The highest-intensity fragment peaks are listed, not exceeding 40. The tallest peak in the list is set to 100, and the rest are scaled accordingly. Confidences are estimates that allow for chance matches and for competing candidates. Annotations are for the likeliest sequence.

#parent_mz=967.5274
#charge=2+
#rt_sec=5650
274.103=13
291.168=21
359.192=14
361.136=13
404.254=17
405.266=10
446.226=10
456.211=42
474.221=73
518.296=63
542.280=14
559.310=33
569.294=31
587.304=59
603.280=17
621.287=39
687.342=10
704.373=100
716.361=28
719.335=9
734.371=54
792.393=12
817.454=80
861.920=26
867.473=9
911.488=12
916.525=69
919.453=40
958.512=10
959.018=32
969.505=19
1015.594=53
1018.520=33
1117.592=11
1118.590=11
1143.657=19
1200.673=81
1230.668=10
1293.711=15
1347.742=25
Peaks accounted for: 291.168 y3, 404.254 y4, 518.296 y5, 704.373 y6, 817.454 y7, 916.525 y8, 1015.594 y9, 1143.657 y10, 1200.673 y11, 1347.742 y12, 867.473 y16^2, 359.192 b4, 474.221 b5, 587.304 b6, 734.371 b7, 919.453 b9, 1018.520 b10, 1117.592 b11, 1230.668 b12, 687.342 y6-17, 456.211 b5-18, 569.294 b6-18, 716.361 b7-18, 446.226 a5, 559.310 a6, 958.512 precursor-18^2, 959.018 precursor-17^2, 274.103 internal SAD, 361.136 internal SSAD, 1118.590 b11 iso1
Putative IDs: {"ISSADLFGQVVIWNLSGK": "firm, 99%"}
Intensity explained: 86%
Cleavages seen: 13 of 17

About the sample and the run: The sample comes from Adineta vaga. Sample details: material: whole animal soluble protein extract. The protein sample was treated with trypsin for digestion. Measured on timsTOF Pro.